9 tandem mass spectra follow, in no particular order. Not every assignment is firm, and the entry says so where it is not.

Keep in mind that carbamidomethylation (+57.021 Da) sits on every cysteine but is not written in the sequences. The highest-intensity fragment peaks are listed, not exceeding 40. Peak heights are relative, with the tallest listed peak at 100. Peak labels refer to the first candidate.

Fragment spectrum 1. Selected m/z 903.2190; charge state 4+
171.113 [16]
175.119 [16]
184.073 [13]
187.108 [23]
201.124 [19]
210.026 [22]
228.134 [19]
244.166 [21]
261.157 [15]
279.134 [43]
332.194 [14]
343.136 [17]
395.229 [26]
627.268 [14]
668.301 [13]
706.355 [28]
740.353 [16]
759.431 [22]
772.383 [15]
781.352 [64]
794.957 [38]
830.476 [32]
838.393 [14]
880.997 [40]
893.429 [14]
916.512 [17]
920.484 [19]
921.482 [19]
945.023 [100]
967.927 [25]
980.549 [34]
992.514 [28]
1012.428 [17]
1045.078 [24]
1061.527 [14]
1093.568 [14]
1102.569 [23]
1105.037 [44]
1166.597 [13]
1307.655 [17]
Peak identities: y19++ at 945.023 | y17++ at 880.997 | y15++ at 794.957 | y20++ at 980.549 | y16++ at 830.476 | b10 at 992.514 | y21++ at 1045.078 | y22++ at 1102.569 | internal VS at 187.108 | y14++ at 759.431 | internal SL at 201.124 | b9 at 921.482 | y18++ at 916.512 | b13 at 1307.655 | y1 at 175.119 | b2 at 171.113 | y22-H2O++ at 1093.568 | b11-H2O at 1061.527
Best hit: VAVSEVAHQASLDVDEAGATAAAATGVVLMPLSFRR - highly likely, 90%
Elemental formula: C156H257N45O51S | Calculated mass: 3608.8621 Da | Share of listed intensity explained: 51% | From protein: Thyroxine-binding globulin (LOC106580072, A0A1S3NL72) | Position in protein: 369-404 | Organism: Salmo salar | Neutral mass: 3608.847 Da | Order not fixed by the main ion series: V1-A2, V3-Q9, S11-D13, A23-R35

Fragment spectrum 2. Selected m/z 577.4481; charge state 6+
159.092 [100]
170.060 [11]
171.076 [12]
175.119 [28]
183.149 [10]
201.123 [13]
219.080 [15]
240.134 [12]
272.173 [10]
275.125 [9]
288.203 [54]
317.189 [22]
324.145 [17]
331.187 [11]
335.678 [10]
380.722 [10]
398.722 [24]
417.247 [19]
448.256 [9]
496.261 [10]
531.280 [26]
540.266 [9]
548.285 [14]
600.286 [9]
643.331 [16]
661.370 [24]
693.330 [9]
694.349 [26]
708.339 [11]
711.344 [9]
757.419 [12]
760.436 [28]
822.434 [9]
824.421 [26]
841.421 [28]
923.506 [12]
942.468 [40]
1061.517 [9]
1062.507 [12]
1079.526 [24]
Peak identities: immonium W at 159.092 | y2 at 288.203 | y7 at 942.468 | y6 at 841.421 | y1 at 175.119 | y5 at 694.349 | y8 at 1079.526 | y3 at 417.247 | internal WH at 324.145 | internal VT at 201.123 | y8-NH3 at 1062.507 | y12++ at 822.434 | y9-NH3++ at 600.286 | y8-H2O at 1061.517 | internal HH at 275.125 | y10-NH3++ at 693.330 | y8++ at 540.266
Best hit: YPIEHGIVTNWDDM(ox)EKIWHHTFYNELR - highly likely, 90%
Elemental formula: C159H223N41O45S | Calculated mass: 3458.6142 Da | Share of listed intensity explained: 55% | Neutral mass: 3458.645 Da | Order not fixed by the main ion series: Y1-E15, K16-H19, Y23-N24

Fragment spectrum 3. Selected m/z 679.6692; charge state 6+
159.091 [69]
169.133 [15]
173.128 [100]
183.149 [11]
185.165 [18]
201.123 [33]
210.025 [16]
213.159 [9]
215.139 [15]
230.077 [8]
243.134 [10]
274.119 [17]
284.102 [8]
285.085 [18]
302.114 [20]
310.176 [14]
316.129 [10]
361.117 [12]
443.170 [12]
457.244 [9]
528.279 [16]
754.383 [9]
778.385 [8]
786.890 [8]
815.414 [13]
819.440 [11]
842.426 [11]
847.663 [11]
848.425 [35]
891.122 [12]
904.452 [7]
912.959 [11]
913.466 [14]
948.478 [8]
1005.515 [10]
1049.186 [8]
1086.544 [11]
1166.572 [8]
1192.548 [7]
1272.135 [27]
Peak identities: a2 at 173.128 | immonium W at 159.091 | b2 at 201.123 | internal WD at 302.114 | internal WD-CO at 274.119 | y4 at 528.279 | internal EL-CO at 215.139 | y2 at 310.176 | y6 at 819.440 | internal EL at 243.134 | internal WE at 316.129 | y3 at 457.244 | y7 at 948.478 | internal ND at 230.077 | y9 at 1192.548
Best hit: TVWDWELM(ox)NDIKPIWQRPAKEVEEDEYKAFYK - about even, 60%
Neutral mass: 4071.972 Da

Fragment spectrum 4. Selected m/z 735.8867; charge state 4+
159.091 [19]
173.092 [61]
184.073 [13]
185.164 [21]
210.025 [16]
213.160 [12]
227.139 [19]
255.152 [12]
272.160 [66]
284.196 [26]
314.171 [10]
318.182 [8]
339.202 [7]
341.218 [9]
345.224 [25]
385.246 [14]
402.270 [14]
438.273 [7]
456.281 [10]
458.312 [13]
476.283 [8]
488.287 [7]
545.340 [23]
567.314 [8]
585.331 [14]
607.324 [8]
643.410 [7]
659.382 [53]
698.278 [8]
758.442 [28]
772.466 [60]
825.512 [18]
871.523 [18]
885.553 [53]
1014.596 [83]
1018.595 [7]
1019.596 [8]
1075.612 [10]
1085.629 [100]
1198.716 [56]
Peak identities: y7 at 758.442 | b3 at 284.196 | immonium W at 159.091 | y8 at 871.523 | y4-NH3 at 385.246 | y4 at 402.270 | y10 at 1075.612 | y9 iso1 at 1019.596 | y6 at 643.410 | y9 at 1018.595
Best hit: LGILGFLSTGDEHAPGNWGFLDQIAALK - highly likely, 90%
Elemental formula: C136H206N34O39 | Calculated mass: 2939.5181 Da | Share of listed intensity explained: 16% | Neutral mass: 2939.518 Da | Order not fixed by the main ion series: L1-I3, L4-W18, Q23-I24, A25-K28
Probably co-isolated: TAVLAELLNSLGLR (2+, m/z 735.44): b2 at 173.092 | b3 at 272.160 | y3 at 345.224 | b5 at 456.281 | y5 at 545.340 | y6 at 659.382 | y7 at 772.466 | y8 at 885.553 | y9 at 1014.596 | y10 at 1085.629 | y11 at 1198.716

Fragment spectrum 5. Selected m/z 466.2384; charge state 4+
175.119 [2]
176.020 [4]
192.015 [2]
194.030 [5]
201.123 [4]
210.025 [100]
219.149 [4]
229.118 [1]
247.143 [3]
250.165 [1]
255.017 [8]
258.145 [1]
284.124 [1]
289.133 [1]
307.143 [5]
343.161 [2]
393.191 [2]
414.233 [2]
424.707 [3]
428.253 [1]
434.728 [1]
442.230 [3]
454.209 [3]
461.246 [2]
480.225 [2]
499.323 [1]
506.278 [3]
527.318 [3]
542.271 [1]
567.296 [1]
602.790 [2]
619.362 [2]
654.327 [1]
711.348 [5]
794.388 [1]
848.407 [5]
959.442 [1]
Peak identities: y2 at 307.143 | y6 at 711.348 | y7 at 848.407 | b5 at 527.318 | y7++ at 424.707 | y3 at 454.209 | y10++ at 602.790 | y8-NH3++ at 480.225 | y5 at 654.327 | b4 at 428.253 | y2-H2O at 289.133 | a5 at 499.323 | y4 at 567.296 | y8-NH3 at 959.442 | b8-H2O++ at 434.728
Best hit: LKGEVMDLQHGSLFCK - almost certain, 99%
Elemental formula: C81H132N22O24S2 | Calculated mass: 1860.9226 Da | Share of listed intensity explained: 18% | Neutral mass: 1860.924 Da | Order not fixed by the main ion series: L1-E4, D7-Q9, C15-K16

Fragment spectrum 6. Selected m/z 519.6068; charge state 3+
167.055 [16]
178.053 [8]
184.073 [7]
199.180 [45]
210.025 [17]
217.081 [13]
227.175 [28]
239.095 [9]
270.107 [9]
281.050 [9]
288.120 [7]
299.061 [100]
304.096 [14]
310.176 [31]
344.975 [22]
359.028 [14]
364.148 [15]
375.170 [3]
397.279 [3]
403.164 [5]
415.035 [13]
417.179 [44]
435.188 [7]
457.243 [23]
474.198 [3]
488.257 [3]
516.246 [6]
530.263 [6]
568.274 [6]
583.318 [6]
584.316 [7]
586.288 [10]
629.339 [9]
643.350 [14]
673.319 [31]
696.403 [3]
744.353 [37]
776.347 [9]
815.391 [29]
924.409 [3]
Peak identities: a2 at 199.180 | internal IGMD at 417.179 | y6 at 744.353 | y5 at 673.319 | y2 at 310.176 | y7 at 815.391 | b2 at 227.175 | y3 at 457.243 | internal SEF at 364.148 | internal GMD at 304.096 | b6 at 643.350 | y4 at 586.288 | internal ASE-H2O at 270.107 | internal ASE at 288.120 | internal ASEF at 435.188 | y4-H2O at 568.274 | internal GMDV at 403.164 | b4 at 397.279
Best hit: IIIGMDVAASEFYK - almost certain, 99%
Elemental formula: C72H113N15O21S | Calculated mass: 1555.7956 Da | Share of listed intensity explained: 56% | Neutral mass: 1555.799 Da | Order not fixed by the main ion series: I3-G4, M5-D6, Y13-K14

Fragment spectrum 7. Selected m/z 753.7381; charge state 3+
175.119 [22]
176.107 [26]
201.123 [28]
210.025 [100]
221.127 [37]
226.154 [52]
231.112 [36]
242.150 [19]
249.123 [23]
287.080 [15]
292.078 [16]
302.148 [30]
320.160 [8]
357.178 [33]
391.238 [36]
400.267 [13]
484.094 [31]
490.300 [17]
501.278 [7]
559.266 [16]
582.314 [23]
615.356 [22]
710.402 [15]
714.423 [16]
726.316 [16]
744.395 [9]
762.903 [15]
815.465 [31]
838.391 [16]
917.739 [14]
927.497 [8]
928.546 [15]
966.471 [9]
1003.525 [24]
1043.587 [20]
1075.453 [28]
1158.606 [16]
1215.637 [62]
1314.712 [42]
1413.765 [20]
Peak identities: y11 at 1215.637 | internal PK at 226.154 | y12 at 1314.712 | a2 at 221.127 | b2-H2O at 231.112 | internal DIQ at 357.178 | y7 at 815.465 | b3-H2O at 302.148 | internal TV at 201.123 | b2 at 249.123 | y1 at 175.119 | y5 at 615.356 | y13 at 1413.765 | y9 at 1043.587 | internal IQ at 242.150 | y6 at 714.423 | y10 at 1158.606 | y8 at 928.546 | y14-NH3++ at 762.903 | y3 at 400.267 | b9-H2O at 927.497 | b3 at 320.160
Best hit: FTAAVDIQVVGDDLTVTNPKR - almost certain, 99%
Elemental formula: C99H163N27O33 | Calculated mass: 2258.1907 Da | Share of listed intensity explained: 58% | Neutral mass: 2258.192 Da | Order not fixed by the main ion series: F1-T2, A4-Q8, T17-N18, P19-K20

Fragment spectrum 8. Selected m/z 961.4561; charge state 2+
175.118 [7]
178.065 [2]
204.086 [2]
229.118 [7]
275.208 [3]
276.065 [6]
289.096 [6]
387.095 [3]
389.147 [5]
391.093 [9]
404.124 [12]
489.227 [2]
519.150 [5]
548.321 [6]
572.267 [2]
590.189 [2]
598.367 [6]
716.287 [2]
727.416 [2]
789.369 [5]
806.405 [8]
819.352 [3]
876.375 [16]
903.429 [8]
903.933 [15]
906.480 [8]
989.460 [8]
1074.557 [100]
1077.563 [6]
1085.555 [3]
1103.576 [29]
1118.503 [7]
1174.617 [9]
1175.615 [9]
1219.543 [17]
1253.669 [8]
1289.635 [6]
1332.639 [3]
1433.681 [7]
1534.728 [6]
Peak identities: b11 at 1103.576 | y15 at 1219.543 | y12 at 876.375 | y21++ at 903.933 | y13 at 989.460 | y17 at 1433.681 | y1 at 175.118 | y14 at 1118.503 | y18 at 1534.728 | y16 at 1332.639 | b11-H2O at 1085.555 | y11 at 819.352 | b6-H2O at 572.267 | b5 at 489.227
Best hit: DGSKTTITELGGGGGGGGGGMR - highly likely, 90%
Elemental formula: C75H128N26O31S | Calculated mass: 1920.8960 Da | Share of listed intensity explained: 34% | From protein: Fibrinogen alpha chain (LOC106578169, A0A1S3N9Y0) | Position in protein: 306-327 | Organism: Salmo salar | Neutral mass: 1920.898 Da | Order not fixed by the main ion series: G2-K4, G12-M21

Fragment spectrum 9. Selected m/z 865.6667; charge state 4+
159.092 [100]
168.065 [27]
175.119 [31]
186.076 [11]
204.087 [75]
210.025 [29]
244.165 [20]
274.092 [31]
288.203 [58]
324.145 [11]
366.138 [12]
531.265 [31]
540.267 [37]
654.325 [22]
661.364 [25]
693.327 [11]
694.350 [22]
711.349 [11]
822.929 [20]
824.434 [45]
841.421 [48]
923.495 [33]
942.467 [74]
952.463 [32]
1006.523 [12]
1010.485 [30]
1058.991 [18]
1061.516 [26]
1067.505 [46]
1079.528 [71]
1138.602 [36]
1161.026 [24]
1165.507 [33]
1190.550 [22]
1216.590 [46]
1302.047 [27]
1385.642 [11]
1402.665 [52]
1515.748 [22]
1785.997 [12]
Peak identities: immonium W at 159.092 | y7 at 942.467 | y8 at 1079.528 | y2 at 288.203 | y10 at 1402.665 | y6 at 841.421 | y9 at 1216.590 | y8++ at 540.267 | y1 at 175.119 | y8-H2O++ at 531.265 | y8-H2O at 1061.516 | y5 at 694.350 | y11 at 1515.748 | y10-NH3 at 1385.642 | y10-NH3++ at 693.327 | internal WH at 324.145
Best hit: YPIEHGIVTNWDDM(ox)EKIWHHTFYNELR - about even, 55%; YPIEHGIVTNW(ox)DDMEKIWHHTFYNELR - less likely, 25%; YPIEH(ox)GIVTNWDDMEKIWHHTFYNELR - less likely, 10%
The site of the modification is ambiguous.
Neutral mass: 3458.638 Da

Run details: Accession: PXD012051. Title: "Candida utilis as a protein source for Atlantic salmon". The sample was prepared from Salmo salar. Enzyme used for proteolysis: trypsin. Note that the instrument was Q Exactive.